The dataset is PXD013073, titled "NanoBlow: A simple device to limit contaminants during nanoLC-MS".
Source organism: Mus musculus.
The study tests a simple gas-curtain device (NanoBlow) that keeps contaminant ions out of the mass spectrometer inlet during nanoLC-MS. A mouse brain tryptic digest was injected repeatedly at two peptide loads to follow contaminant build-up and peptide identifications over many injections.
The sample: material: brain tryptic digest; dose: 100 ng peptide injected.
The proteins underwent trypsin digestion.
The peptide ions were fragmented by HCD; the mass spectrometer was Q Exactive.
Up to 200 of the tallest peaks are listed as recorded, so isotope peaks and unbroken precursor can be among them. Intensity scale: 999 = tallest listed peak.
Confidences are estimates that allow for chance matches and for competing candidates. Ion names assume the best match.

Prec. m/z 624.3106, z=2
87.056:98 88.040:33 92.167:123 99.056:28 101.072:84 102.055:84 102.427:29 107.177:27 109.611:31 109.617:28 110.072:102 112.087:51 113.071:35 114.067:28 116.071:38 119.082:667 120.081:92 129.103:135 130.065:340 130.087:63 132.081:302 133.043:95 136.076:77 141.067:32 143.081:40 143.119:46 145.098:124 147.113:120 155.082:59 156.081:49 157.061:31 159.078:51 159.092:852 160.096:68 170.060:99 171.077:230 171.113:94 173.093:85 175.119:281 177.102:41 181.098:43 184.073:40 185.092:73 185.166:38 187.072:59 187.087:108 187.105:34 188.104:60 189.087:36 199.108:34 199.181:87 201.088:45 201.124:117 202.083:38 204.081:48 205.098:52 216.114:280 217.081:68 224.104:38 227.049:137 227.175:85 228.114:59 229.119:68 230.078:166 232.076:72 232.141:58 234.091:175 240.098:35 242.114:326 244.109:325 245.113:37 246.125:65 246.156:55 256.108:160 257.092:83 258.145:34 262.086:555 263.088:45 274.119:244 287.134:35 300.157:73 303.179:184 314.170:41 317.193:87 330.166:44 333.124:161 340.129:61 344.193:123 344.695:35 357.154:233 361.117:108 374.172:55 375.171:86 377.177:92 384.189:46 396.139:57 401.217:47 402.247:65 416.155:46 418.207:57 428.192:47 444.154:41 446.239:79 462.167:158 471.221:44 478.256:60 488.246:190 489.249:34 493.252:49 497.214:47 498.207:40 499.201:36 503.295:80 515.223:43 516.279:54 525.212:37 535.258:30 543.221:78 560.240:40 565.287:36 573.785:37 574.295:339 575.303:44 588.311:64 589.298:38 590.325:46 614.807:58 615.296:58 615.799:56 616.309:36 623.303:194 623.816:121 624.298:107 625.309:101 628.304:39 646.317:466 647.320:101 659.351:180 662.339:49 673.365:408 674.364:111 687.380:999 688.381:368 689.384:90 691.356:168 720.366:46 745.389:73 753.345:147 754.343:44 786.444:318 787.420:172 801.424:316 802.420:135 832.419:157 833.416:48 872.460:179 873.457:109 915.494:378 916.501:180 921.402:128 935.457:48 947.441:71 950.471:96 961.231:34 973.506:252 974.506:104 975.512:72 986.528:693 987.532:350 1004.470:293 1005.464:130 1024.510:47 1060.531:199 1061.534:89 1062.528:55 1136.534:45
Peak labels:
- y1, 175.119
- y2, 246.156
- y3, 317.193
- y4, 446.239
- y5, 574.295
- y6, 673.365
- y7, 786.444
- y8, 915.494
- y9, 986.528
- y10++, 573.785
- b2, 262.086
- b3, 333.124
- b4, 462.167
- b4-H2O, 444.154
- a2, 234.091
- parent-H2O++, 615.296
- AEL internal, 314.170
- C[Carbamidomethyl]AE internal, 361.117
- imm. Q, 101.072
- imm. E, 102.055
- imm. R-NH3, 112.087
- imm. C(cam), 133.043
- b2 M+1, 263.088
- y5 M+1, 575.303
- parent-H2O++ M+1, 615.799
- y6 M+1, 674.364
- y8 M+1, 916.501
- y9 M+1, 987.532
Top hit: TC[Carbamidomethyl]AELVQEAAR (confidence 0.99)
Modifications: carbamidomethylation on C2 | Chemical formula: C50H86N16O19S | Monoisotopic mass: 1246.5976 Da | Precursor error: +7.3 ppm | Protein match: Deaminated glutathione amidase (Nit1, Q8VDK1) | Location: 62-72 | Neutral mass: 1246.607 Da | Order not fixed by the main ion series: none